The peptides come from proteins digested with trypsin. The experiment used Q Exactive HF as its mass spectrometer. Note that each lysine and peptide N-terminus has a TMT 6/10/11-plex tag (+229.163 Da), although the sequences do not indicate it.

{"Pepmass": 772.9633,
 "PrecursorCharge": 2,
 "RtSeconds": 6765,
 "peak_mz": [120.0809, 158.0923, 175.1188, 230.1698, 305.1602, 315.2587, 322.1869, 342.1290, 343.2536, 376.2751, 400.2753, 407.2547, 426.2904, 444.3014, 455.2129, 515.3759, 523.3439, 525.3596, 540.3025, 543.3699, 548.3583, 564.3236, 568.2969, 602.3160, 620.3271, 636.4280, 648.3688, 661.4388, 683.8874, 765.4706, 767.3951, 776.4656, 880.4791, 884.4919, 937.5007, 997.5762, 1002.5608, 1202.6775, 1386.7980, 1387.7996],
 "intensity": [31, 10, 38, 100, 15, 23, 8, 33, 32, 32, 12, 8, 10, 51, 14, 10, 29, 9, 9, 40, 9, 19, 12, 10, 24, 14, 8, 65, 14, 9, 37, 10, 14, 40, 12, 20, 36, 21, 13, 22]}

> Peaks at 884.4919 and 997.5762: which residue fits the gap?
It works out to 113.0843, which fits leucine or isoleucine (L/I) (residue mass 113.0841).

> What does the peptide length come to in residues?
Length: 11 residues.

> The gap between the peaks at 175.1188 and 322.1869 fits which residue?
The spacing of 147.0681 matches phenylalanine (F), whose residue mass is 147.0684.

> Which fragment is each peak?
y1 +R (175.1188), y2 +F (322.1869), y4 +LI (548.3583), y5 +L (661.4388), y6 +D (776.4656), y8 +PE (1002.5608), y10 +TV (1202.6775), b1 +L (343.2536), b2 +T (444.3014), b3 +V (543.3699), b6 +PED (884.4919), b7 +L (997.5762), y1-NH3 (158.0923), y2-NH3 (305.1602), b2-H2O (426.2904), b3-H2O (525.3596), a1 (315.2587), a3 (515.3759), int PED (342.1290), int PEDL (455.2129), int PEDLL (568.2969), immonium F (120.0809), intact tag (230.1698)

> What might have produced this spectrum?
LTVPEDLLIFR, confident
Further peaks fit a co-eluting peptide: MSATFIGNSTAIQELFK/3 at m/z 772.76, with y1 (376.2751), y2 (523.3439), b4 (620.3271), y3 (636.4280), y4 (765.4706), b5 (767.3951), b6 (880.4791), b7 (937.5007)